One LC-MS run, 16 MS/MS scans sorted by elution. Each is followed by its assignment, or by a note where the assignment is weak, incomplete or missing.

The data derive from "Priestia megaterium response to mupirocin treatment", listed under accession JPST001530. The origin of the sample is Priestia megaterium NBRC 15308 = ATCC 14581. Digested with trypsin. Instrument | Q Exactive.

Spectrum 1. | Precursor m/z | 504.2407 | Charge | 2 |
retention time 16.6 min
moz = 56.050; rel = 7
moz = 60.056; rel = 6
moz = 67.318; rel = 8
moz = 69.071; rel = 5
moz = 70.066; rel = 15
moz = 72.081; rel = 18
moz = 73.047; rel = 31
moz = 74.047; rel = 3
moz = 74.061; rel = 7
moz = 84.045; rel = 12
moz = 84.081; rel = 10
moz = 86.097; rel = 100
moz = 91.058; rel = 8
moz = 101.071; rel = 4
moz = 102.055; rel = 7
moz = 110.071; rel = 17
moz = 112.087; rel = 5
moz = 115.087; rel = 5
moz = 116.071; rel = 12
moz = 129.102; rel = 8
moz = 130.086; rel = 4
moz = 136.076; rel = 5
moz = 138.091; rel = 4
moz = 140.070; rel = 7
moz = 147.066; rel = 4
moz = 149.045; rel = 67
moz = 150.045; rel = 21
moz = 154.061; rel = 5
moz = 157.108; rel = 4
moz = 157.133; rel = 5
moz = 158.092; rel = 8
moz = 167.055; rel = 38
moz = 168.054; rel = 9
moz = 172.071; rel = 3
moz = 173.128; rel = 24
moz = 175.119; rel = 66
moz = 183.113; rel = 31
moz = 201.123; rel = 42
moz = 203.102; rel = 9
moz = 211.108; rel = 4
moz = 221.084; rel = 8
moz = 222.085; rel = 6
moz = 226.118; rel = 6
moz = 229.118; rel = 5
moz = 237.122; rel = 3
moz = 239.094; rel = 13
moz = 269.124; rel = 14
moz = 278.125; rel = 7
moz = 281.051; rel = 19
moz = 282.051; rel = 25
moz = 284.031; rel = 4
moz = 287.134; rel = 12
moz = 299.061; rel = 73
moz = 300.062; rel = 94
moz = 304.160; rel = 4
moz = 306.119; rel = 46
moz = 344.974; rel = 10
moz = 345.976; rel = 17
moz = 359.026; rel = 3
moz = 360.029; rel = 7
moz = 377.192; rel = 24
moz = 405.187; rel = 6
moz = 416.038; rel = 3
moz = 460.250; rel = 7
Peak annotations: none
What it could be: no peptide assigned

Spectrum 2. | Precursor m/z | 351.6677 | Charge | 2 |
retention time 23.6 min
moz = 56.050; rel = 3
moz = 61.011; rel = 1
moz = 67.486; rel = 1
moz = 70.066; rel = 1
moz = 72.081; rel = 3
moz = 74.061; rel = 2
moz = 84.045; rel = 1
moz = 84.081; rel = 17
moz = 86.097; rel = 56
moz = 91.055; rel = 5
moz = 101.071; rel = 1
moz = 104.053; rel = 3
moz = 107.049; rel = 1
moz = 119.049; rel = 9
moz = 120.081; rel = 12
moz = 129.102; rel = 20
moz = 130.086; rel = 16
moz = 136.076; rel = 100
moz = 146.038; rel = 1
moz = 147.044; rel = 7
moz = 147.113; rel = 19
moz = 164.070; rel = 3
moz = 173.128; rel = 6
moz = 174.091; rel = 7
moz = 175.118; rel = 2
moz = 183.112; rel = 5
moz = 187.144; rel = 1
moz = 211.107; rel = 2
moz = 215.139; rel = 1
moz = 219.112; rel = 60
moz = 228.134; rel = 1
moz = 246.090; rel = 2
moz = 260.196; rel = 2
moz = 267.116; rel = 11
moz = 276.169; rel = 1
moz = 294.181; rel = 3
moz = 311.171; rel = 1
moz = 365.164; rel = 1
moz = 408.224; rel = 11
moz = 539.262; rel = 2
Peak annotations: none
What it could be: no peptide assigned

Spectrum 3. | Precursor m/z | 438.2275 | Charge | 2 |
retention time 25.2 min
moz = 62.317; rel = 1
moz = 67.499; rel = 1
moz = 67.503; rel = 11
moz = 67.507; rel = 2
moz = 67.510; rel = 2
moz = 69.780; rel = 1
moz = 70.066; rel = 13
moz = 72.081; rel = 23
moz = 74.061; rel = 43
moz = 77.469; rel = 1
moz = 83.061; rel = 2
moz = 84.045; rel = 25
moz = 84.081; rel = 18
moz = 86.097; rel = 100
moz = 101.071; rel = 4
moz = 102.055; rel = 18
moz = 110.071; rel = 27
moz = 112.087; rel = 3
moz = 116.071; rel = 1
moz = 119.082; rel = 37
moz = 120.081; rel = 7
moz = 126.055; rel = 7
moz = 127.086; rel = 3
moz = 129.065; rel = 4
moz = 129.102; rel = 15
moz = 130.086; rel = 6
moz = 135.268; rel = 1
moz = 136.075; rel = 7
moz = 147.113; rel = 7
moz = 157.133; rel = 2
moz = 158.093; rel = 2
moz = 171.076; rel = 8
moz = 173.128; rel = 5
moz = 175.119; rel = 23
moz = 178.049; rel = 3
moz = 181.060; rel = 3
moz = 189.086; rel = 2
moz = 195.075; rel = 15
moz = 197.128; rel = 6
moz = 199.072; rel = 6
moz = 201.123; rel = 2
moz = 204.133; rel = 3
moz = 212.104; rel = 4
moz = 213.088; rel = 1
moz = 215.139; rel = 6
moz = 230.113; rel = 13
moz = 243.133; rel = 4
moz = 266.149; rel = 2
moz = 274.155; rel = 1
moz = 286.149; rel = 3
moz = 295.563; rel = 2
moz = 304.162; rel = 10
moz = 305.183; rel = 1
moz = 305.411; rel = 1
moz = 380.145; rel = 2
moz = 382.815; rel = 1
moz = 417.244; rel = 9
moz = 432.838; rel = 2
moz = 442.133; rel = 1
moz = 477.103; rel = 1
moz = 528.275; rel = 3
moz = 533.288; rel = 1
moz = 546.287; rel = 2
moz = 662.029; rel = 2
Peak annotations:
- y1 +K, 147.11
- y2 +G, 204.13
- y3 +T, 305.18
- y5 +DI, 533.29
- y1-H2O, 129.10
- y1-NH3, 130.09
- y4-NH3²⁺, 201.12
- a1, 74.06
- P immonium, 70.07
- K-NH3 immonium, 84.08
- L/I immonium, 86.10
What it could be:
* TPGSDITGK, 40%
* ESLEIER, 25%

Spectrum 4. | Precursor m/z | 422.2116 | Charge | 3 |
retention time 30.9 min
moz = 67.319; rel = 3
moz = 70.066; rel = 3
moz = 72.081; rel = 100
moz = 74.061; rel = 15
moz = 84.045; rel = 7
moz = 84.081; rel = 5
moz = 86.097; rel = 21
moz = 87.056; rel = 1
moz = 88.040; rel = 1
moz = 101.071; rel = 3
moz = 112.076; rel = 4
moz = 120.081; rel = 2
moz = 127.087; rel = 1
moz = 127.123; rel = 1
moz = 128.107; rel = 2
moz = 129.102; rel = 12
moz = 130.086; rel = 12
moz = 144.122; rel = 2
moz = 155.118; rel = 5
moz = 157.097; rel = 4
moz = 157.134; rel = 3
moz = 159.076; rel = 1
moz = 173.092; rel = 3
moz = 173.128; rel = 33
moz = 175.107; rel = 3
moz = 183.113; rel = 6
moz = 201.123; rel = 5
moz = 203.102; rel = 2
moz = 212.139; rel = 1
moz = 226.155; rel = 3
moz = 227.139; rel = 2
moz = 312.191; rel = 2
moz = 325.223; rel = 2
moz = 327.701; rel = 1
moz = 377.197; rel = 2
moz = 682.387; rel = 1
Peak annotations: none
What it could be: unknown

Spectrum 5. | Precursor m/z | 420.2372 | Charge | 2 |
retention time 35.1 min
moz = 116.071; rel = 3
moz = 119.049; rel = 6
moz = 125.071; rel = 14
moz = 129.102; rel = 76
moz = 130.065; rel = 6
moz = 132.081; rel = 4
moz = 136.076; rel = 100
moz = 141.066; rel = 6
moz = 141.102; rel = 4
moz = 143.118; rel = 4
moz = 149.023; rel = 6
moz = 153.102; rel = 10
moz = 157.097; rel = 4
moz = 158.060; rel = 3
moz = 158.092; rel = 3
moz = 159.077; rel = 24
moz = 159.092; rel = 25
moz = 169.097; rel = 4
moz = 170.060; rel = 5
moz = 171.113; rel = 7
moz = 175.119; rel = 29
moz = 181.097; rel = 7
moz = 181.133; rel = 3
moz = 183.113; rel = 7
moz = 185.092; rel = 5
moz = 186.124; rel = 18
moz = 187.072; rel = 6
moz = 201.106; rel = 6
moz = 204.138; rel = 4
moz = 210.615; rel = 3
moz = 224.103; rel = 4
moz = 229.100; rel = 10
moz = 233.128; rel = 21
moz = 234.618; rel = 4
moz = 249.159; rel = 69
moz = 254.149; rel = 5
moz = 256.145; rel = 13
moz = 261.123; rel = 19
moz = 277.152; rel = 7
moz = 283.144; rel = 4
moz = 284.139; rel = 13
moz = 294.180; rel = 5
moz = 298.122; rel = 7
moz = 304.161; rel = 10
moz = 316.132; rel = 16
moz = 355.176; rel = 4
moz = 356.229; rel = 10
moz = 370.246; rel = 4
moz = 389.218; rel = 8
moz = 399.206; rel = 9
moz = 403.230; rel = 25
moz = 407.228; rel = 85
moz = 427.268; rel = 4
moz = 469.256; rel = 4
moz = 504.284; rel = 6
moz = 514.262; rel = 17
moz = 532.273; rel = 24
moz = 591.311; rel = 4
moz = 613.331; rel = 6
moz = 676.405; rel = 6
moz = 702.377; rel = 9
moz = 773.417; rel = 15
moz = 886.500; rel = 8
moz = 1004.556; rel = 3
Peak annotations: none
What it could be: not identified

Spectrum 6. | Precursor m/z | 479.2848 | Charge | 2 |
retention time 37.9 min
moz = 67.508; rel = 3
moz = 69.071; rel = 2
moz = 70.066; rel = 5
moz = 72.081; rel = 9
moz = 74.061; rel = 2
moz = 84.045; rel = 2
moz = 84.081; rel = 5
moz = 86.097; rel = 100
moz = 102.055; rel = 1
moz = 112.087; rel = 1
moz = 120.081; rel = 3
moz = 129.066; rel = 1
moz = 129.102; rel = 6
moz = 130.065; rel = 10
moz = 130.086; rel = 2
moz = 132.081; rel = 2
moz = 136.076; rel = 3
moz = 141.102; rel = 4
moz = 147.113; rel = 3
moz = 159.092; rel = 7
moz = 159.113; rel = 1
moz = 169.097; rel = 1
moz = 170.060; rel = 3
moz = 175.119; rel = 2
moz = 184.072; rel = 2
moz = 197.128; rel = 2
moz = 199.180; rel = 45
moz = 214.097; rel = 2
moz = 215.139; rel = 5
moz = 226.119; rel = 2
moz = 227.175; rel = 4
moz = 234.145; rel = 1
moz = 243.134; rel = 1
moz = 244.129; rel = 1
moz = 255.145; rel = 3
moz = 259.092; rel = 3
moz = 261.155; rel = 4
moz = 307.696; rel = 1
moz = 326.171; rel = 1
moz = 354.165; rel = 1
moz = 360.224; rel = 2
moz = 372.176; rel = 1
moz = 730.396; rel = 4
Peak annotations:
- y1 +K, 147.11
- y2 +N, 261.16
- y3 +V, 360.22
- b2 +LI, 227.18
- y1-H2O, 129.10
- y1-NH3, 130.09
- y2-NH3, 244.13
- a2, 199.18
- internal IE-CO, 215.14
- internal IE, 243.13
- internal EE, 259.09
- internal IEE-H2O, 354.17
- internal IEE, 372.18
- V immonium, 72.08
- E-H2O immonium, 84.05
- K-NH3 immonium, 84.08
- L/I immonium, 86.10
- E immonium, 102.06
What it could be:
* LIEEIVNK, 35%

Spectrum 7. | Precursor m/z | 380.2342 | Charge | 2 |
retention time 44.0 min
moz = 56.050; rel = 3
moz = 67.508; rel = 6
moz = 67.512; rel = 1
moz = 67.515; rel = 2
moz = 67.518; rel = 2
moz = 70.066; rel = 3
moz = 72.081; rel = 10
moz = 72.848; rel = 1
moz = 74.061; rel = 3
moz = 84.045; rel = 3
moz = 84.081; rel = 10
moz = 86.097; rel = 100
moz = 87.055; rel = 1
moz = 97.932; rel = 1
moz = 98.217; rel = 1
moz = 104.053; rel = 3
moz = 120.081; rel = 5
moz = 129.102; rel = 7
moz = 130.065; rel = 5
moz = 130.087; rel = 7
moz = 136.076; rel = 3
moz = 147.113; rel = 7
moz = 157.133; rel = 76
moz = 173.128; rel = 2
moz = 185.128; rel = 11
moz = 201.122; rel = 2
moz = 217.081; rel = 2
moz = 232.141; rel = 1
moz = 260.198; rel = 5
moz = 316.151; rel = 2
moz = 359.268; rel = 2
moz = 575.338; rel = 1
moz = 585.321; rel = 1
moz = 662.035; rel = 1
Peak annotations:
- y1 +K, 147.11
- y2 +L, 260.20
- y3 +V, 359.27
- y5 +TD, 575.34
- b2 +AL, 185.13
- y1-H2O, 129.10
- y1-NH3, 130.09
- a2, 157.13
- internal TD, 217.08
- internal TDV, 316.15
- V immonium, 72.08
- T immonium, 74.06
- K-NH3 immonium, 84.08
- L/I immonium, 86.10
What it could be:
* ALTDVLK, 30%

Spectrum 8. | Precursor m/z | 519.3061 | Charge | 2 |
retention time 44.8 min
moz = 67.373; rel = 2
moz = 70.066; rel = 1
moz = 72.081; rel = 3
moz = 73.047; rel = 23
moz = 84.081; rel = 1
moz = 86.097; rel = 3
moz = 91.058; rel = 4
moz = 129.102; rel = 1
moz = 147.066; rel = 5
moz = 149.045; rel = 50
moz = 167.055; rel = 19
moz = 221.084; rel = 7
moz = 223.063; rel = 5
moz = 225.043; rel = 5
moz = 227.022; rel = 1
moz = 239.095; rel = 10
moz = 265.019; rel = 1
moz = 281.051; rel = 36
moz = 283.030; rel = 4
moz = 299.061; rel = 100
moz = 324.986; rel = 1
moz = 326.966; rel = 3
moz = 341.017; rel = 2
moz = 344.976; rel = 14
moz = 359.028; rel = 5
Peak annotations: none
What it could be: no reliable match

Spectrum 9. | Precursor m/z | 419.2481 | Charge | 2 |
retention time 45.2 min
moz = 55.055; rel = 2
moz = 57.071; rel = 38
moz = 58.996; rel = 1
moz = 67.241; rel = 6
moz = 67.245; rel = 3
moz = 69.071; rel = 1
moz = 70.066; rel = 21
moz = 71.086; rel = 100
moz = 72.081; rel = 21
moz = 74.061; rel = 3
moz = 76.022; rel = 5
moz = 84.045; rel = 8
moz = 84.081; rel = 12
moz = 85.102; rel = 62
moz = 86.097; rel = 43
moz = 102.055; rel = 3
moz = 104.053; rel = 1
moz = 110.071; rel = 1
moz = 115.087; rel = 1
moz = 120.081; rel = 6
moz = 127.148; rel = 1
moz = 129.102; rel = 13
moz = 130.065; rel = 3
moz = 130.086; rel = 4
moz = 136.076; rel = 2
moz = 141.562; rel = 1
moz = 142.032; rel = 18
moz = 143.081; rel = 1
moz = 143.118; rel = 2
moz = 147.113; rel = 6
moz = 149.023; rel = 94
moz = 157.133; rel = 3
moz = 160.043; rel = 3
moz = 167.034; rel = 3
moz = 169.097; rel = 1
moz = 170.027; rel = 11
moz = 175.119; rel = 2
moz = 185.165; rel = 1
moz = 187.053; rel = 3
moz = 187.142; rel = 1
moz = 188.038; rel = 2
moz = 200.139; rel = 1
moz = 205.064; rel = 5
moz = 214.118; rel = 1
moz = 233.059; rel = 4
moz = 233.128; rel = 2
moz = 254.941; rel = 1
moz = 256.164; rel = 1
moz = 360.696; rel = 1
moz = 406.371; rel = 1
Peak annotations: none
What it could be: no reliable match

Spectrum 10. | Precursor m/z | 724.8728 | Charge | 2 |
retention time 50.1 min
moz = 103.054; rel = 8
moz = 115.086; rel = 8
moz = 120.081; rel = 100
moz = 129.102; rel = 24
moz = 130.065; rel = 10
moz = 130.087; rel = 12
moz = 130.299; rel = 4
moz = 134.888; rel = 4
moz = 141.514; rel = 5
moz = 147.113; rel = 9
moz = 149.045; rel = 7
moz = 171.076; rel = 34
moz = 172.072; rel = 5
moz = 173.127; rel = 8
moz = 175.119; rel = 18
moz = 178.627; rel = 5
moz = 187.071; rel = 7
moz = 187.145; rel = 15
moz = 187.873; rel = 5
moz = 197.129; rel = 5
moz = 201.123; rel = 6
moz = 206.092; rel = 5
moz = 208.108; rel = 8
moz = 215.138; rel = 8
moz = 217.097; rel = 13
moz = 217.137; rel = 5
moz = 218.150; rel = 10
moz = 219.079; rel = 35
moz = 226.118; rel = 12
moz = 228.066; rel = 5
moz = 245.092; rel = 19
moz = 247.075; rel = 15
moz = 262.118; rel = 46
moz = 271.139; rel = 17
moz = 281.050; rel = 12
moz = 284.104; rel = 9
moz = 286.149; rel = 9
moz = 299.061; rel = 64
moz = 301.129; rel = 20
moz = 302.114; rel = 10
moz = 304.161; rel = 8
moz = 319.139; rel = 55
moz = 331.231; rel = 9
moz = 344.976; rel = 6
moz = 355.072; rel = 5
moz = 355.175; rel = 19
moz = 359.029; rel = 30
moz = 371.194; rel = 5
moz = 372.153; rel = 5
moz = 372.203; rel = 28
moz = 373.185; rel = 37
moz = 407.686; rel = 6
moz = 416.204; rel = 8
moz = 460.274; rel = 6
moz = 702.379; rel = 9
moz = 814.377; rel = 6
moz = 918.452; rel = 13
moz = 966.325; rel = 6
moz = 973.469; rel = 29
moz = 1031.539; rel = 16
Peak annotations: none
What it could be: no confident match

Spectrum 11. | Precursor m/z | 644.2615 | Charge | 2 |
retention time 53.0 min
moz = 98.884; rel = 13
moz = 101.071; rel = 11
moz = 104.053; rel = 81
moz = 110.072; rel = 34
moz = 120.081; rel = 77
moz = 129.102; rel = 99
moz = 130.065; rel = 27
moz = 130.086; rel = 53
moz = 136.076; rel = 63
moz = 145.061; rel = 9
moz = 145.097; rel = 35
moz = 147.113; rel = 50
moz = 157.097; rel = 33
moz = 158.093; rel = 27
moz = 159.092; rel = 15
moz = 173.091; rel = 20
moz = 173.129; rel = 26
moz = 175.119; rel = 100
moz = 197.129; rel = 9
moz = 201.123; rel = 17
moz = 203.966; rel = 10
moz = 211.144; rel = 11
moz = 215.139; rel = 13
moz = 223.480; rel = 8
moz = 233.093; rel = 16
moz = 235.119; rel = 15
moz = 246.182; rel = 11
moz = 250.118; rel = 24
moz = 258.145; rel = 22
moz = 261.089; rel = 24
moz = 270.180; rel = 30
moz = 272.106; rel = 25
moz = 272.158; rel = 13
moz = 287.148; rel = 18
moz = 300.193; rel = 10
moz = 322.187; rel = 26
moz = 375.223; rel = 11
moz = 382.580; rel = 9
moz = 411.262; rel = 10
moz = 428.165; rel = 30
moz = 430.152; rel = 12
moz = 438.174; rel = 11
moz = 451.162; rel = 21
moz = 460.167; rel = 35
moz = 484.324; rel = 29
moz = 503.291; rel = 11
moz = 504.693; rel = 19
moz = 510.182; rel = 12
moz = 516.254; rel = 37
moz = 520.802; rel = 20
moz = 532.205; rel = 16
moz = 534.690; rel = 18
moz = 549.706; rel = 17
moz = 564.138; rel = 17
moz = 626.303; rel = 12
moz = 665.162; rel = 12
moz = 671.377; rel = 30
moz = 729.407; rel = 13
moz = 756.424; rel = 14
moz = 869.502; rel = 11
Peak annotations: none
What it could be: not identified

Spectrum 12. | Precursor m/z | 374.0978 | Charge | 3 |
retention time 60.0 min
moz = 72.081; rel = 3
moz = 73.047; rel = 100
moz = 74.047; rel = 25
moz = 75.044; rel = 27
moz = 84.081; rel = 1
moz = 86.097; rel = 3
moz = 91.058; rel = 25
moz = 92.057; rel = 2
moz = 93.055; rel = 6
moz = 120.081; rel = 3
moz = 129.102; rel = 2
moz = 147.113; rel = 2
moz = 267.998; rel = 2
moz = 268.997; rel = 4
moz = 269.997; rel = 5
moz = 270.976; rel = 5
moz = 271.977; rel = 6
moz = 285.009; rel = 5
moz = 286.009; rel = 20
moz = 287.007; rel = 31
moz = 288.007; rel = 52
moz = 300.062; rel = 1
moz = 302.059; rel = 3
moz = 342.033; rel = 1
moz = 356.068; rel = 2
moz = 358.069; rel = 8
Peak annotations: none
What it could be: unknown

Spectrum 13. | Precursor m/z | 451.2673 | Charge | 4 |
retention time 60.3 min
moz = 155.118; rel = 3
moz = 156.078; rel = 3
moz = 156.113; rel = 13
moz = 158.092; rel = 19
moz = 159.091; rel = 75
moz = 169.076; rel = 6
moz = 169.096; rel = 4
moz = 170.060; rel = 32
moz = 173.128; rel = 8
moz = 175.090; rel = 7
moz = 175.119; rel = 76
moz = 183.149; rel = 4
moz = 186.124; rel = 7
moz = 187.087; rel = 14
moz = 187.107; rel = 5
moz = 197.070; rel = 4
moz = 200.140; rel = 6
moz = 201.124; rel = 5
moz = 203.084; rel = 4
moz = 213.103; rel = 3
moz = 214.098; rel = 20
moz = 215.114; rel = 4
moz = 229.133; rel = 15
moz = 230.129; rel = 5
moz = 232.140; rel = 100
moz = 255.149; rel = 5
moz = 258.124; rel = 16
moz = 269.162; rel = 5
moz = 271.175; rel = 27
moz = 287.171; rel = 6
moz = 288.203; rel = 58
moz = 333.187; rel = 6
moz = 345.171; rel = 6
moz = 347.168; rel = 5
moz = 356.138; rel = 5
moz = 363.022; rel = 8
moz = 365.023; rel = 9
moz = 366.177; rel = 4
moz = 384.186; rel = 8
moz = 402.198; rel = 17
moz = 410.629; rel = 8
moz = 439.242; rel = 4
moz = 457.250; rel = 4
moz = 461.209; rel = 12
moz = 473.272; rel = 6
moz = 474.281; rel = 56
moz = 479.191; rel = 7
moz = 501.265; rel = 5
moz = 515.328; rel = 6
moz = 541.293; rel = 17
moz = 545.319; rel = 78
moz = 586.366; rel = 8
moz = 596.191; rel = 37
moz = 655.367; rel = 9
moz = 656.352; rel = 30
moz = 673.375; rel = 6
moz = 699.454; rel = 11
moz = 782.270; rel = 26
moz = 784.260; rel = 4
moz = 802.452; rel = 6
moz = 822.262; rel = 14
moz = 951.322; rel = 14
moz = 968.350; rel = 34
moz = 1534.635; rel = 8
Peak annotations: none
What it could be: unassigned

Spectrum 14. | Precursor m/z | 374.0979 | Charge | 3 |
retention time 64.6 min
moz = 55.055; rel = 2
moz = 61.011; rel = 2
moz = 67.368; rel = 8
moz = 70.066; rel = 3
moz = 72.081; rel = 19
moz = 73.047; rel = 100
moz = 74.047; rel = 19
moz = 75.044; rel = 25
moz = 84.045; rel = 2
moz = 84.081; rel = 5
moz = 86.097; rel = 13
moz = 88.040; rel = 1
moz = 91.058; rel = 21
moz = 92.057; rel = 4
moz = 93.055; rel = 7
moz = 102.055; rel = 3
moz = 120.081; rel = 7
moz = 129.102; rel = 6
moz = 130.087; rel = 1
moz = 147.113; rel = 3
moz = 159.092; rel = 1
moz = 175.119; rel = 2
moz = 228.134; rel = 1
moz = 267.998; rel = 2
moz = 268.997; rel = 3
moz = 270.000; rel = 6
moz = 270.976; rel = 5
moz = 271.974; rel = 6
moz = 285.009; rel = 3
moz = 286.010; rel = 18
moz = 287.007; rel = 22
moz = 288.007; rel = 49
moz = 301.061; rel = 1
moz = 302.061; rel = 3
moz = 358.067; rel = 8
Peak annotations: none
What it could be: none found

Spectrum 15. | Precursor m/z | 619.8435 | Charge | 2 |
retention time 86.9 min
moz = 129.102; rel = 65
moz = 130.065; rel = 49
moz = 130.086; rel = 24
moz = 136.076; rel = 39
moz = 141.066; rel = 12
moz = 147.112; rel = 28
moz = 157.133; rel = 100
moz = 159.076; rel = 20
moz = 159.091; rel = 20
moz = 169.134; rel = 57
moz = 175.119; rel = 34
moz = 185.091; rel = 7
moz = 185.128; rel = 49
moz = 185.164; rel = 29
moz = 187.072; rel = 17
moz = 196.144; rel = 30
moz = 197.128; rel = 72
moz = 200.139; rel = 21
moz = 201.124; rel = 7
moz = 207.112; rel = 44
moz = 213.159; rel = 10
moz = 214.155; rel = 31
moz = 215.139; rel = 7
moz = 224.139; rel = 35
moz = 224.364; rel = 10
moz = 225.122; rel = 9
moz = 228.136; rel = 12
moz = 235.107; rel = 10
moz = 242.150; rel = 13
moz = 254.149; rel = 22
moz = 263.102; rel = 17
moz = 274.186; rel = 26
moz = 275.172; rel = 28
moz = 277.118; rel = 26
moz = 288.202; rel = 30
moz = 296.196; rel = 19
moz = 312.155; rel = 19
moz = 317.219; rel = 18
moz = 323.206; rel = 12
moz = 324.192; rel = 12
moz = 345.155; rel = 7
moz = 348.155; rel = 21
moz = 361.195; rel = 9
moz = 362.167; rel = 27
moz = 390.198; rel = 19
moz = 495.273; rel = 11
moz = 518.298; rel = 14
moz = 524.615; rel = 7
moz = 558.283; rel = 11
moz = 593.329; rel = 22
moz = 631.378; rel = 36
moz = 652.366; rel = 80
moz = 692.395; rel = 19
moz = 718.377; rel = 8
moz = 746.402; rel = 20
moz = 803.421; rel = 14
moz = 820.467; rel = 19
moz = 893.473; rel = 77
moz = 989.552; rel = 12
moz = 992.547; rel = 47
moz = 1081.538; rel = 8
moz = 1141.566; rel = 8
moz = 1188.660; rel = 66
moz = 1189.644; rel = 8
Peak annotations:
- y1 +K, 147.11
- y3 +AV, 317.22
- y5 +FE, 593.33
- y6 +V, 692.40
- y7 +Q, 820.47
- b2 +AL, 185.13
- y1-H2O, 129.10
- y1-NH3, 130.09
- y7-NH3, 803.42
- b3-H2O, 254.15
- a2, 157.13
What it could be:
* ALSFQVFEAVK, 95%

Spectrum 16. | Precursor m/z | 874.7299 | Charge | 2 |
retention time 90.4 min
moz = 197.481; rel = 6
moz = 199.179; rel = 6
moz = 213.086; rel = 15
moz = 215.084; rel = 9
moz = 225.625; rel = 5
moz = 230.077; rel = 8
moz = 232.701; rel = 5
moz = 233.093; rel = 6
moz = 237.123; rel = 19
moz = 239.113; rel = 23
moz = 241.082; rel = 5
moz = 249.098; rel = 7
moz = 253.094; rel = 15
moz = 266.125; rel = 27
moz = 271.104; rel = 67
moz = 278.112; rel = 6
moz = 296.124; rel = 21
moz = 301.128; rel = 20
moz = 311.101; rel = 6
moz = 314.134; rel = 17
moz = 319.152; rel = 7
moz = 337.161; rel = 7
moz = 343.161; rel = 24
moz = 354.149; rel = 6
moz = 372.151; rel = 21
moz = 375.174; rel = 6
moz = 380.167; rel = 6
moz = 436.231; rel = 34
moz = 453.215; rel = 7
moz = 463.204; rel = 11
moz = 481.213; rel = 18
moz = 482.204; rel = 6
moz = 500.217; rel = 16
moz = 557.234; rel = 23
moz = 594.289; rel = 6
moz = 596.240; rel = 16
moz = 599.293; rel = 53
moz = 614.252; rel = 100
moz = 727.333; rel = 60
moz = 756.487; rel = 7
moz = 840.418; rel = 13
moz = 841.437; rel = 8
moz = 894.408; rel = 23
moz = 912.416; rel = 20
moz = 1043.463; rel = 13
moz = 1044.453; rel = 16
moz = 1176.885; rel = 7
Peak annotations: none
What it could be: unknown